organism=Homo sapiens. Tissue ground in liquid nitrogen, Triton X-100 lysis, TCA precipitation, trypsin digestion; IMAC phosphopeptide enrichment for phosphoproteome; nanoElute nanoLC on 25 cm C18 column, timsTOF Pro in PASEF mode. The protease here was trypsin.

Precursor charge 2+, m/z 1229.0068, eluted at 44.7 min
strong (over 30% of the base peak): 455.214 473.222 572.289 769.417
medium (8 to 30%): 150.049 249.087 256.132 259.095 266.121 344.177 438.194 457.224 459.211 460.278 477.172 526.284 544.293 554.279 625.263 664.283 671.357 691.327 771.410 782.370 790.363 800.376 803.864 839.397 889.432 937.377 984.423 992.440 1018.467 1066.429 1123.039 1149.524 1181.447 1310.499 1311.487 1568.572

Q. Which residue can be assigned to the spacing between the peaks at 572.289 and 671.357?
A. Gap: 99.068 | Match: valine (V) | Residue mass: 99.068

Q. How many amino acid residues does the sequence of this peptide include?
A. Its length is 22 residues.

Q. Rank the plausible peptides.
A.
  TLEEVVM(ox)AEEEDEGTDRPGS(ph)PA (high)

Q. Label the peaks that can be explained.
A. 256.13 y3-H3PO4, 344.18 b3, 455.21 b4-H2O, 473.22 b4, 544.29 a5, 554.28 b5-H2O, 572.29 b5, 664.28 y6, 671.36 b6, 782.37 y8-H3PO4, 800.38 b7-H2O, 839.40 y9-H3PO4, 889.43 b8, 937.38 y9, 1018.47 b9, 1066.43 y10, 1181.45 y11, 1310.50 y12, 1568.57 y14